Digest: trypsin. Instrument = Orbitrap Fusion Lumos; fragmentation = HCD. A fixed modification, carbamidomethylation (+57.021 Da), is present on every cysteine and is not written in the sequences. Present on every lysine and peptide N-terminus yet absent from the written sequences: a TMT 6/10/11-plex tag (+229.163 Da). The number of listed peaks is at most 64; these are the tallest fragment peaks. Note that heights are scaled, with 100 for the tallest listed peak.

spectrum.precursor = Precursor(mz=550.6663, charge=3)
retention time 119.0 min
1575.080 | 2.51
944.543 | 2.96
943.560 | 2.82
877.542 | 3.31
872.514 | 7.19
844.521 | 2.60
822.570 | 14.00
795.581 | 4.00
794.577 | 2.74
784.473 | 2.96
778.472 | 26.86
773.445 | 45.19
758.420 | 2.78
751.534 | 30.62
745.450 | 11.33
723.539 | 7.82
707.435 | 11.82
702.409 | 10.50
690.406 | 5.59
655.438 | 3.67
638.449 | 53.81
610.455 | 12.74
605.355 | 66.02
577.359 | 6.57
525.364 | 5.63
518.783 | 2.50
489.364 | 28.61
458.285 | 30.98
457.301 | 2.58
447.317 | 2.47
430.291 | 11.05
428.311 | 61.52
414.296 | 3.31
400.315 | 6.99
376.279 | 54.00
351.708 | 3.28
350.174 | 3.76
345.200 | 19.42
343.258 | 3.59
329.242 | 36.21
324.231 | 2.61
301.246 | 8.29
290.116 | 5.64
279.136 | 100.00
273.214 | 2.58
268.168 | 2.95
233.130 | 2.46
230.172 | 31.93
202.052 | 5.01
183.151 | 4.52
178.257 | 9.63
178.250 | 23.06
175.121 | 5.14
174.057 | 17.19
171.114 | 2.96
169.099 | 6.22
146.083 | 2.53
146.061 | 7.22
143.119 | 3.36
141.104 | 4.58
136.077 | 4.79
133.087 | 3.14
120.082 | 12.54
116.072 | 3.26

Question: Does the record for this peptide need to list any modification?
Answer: Yes, report dioxidation on W8.

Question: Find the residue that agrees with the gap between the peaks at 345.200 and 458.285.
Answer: Delta = 113.085; match: leucine or isoleucine (L/I) (residue mass 113.084).

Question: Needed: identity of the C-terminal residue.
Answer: Lysine (K)

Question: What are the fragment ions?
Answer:
b3	605.355
y1	376.279
b5	773.445
cleaved tag	230.172
b2	458.285
y2	489.364
y4	778.472
b1	345.200
immonium F	120.082
y3	707.435
a5	745.450
a2	430.291
b4	702.409
b6	872.514
a3	577.359
y3-NH3	690.406
y5	877.542
internal-PAV	268.168
b7	943.560
a6	844.521

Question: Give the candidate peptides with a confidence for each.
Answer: DIFPAVAW(+31.99)LK (90%)

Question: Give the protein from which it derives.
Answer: Glyoxalase/bleomycin resistance protein/dioxygenase (Dhaf_1334, B8G272), residues 81 to 90.

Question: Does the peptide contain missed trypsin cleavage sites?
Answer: Count: 0.

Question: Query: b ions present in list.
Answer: b1, b2, b3, b4, b5, b6 and b7.

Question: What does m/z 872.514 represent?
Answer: m/z 872.514 is identified as b6, representing the first 6 residues (DIFPAV), charge 1+.